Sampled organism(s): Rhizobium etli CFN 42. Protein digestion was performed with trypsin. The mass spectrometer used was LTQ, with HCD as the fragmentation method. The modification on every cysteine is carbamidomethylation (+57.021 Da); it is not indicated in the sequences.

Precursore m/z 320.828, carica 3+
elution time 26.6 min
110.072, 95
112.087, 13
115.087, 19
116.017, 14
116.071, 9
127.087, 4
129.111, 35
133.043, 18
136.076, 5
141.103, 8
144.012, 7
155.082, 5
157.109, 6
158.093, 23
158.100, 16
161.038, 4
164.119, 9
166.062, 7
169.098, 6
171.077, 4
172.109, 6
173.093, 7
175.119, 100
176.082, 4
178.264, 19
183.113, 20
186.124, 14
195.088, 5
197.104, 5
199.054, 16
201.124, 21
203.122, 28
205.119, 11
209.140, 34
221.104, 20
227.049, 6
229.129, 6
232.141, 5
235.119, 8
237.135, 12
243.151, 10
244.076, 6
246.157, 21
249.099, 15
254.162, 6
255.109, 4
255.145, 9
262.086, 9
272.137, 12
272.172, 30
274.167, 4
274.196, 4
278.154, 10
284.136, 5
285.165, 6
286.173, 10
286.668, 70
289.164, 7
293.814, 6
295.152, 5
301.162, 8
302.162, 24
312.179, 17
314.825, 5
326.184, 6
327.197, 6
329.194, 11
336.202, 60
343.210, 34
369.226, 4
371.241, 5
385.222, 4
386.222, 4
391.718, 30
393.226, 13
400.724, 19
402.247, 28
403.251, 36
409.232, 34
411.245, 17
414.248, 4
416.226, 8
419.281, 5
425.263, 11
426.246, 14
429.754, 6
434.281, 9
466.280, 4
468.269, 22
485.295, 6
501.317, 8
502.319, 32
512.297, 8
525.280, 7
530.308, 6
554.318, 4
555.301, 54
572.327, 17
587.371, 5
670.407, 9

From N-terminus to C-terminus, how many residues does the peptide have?
Its length is 8 residues.

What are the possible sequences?
CEVSGRPR
Assignment confidence: 0.99
Not ruled out: none

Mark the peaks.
{"175.119": "y1", "272.172": "y2", "485.295": "y4", "243.151": "y4^2+", "572.327": "y5", "286.668": "y5^2+", "336.202": "y6^2+", "400.724": "y7^2+", "157.109": "y1-H2O", "158.093": "y1-NH3", "254.162": "y2-H2O", "255.145": "y2-NH3", "411.245": "y3-NH3", "468.269": "y4-NH3", "554.318": "y5-H2O", "555.301": "y5-NH3", "278.154": "y5-NH3^2+", "327.197": "y6-H2O^2+", "391.718": "y7-H2O^2+", "133.043": "a1", "262.086": "a2", "314.825": "precursor-H2O^3+", "301.162": "int SGR", "112.087": "imm R-NH3"}